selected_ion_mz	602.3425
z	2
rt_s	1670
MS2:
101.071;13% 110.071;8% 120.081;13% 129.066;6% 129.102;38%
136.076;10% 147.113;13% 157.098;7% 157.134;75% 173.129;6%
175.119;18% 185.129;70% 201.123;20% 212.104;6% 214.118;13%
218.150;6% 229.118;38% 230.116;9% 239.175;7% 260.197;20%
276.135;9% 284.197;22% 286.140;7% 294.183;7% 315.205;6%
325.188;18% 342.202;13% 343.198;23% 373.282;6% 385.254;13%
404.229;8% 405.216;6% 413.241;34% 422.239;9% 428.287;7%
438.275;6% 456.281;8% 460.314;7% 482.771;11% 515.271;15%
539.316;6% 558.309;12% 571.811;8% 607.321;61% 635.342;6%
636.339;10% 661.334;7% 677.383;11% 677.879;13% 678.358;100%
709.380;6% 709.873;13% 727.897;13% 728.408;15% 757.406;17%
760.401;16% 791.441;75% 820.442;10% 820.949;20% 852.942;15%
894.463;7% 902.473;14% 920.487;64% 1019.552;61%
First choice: AIVEIAGQQFK
Conf.: 99%
Modifications: none
Elemental formula: C55H90N14O16
Theoretical neutral mass: 1202.6659 Da
Error: +3.8 ppm
Intensity explained: 65%
Backbone bonds with an ion: 8 of 10
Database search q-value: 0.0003
Protein: Large ribosomal subunit protein bL21 (rplU, F0RE87)
Neutral mass: 1202.670 Da
Termini: one end was not made by the enzyme
Residues whose order the peaks leave open: A1-I2, G7-Q8
Assignments: Q immonium 101.071, F immonium 120.081, int(AG) 129.066, y1-H2O 129.102, y1 147.113, a2 157.134, b2 185.129, int(VE-CO) 201.123, int(VE) 229.118, int(QF) 276.135, b3 284.197, y2 294.183, int(IVE) 342.202, y3-H2O 404.229, y3-NH3 405.216, b4 413.241, y3 422.239, y10-NH3++ 558.309, y5 607.321, y6-NH3 661.334, y6 678.358, y7 791.441, y8-H2O 902.473, y8 920.487, y9 1019.552

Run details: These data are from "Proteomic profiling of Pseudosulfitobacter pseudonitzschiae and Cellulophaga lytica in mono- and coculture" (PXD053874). Species listed for the study: Cellulophaga lytica and Pseudosulfitobacter pseudonitzschiae. Recorded for this sample: material: cells from agar colonies; medium: RMAR agar (1.2% agar). The proteins were cleaved with trypsin. Recorded with HCD fragmentation (instrument: Orbitrap Exploris 480).